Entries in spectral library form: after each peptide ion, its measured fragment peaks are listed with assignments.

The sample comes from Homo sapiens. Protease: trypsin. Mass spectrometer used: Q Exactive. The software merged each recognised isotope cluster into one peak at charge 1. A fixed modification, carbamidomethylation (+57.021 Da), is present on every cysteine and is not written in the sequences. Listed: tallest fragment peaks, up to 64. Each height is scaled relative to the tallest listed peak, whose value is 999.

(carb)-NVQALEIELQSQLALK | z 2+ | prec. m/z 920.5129
101.071 59 imm. Q
115.050 59
120.081 50
127.550 33
129.102 53 y(1)-H2O
130.086 51 y(1)-NH3
147.112 238 y(1)
151.551 36
158.056 533 b(1)
166.307 30
183.378 31
185.127 50 internal AL
186.122 44
200.102 186 internal QA
212.102 59
214.119 46
216.094 34
228.133 77 internal VQ
243.133 62 internal LE
257.123 532 b(2)
260.195 133 y(2)
274.149 59
299.171 66 internal VQA
313.185 75 internal QAL
315.332 34
329.182 34 internal LQS
331.232 118 y(3)
368.154 130 b(3)-NH3
385.181 441 b(3)
439.192 123 b(4)-NH3
442.226 54 internal QALE
444.314 167 y(4)
456.218 999 b(4)
485.259 42 internal LEIE
558.190 34
569.303 228 b(5)
570.322 45
572.380 34 y(5)
573.221 50
629.561 34
659.404 301 y(6)
698.343 165 b(6)
770.434 52 y(7)-NH3
787.469 56 y(7)
812.437 53
900.547 171 y(8)
901.948 37
1012.565 47 y(9)-NH3
1029.584 402 y(9)
1142.673 374 y(10)
1181.548 64
1271.706 279 y(11)
1384.800 227 y(12)
1455.818 53 y(13)
1456.845 79
Est. probability: 0.90